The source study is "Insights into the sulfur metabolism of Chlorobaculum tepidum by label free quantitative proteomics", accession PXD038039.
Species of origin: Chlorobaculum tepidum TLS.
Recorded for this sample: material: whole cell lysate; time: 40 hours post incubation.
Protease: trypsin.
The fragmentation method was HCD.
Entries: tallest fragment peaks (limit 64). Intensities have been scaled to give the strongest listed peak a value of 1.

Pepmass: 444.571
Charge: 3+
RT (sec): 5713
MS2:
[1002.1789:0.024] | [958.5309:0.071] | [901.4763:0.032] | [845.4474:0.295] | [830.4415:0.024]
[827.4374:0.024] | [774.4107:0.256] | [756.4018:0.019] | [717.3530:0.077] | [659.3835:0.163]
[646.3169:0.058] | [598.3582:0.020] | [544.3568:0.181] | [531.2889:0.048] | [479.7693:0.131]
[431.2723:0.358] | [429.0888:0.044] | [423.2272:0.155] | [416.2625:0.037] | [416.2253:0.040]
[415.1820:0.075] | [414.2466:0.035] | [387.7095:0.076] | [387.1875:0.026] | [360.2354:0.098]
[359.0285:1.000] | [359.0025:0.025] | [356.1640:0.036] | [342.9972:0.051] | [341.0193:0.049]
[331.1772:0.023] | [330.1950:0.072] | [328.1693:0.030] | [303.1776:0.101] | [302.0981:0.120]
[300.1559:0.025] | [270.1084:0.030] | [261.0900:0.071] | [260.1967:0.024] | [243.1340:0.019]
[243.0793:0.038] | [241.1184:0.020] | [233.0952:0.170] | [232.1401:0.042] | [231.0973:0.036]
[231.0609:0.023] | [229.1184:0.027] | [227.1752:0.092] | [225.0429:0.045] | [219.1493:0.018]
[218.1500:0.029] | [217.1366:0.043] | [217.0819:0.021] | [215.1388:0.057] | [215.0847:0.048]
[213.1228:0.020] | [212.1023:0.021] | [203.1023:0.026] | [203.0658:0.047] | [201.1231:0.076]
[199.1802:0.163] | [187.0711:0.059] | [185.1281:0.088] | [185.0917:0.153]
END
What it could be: {"EMILADDIAGRK": 0.99}
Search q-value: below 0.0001; Source protein: Pyruvate, phosphate dikinase (ppd, Q8KBV0); Position in protein: 621-632; Taxon: Chlorobaculum tepidum; Measured neutral mass: 1330.691 Da; Order not fixed by the main ion series: E1-M2, G10-K12
Ion assignments:
360.2354  y3 +GRK
431.2723  y4 +A
544.3568  y5 +I
659.3835  y6 +D
330.1950  y6^2
774.4107  y7 +D
387.7095  y7^2
845.4474  y8 +A
423.2272  y8^2
958.5309  y9 +L
479.7693  y9^2
261.0900  b2 +EM
414.2466  y4-17
756.4018  y7-18
827.4374  y8-18
243.0793  b2-18
356.1640  b3-18
233.0952  a2
185.1281  int LA
187.0711  int AD
199.1802  int IL-28
201.1231  int DI-28
203.0658  int DD-28
227.1752  int IL
229.1184  int DI
231.0609  int DD
300.1559  int LAD
302.0981  int ADD
415.1820  int LADD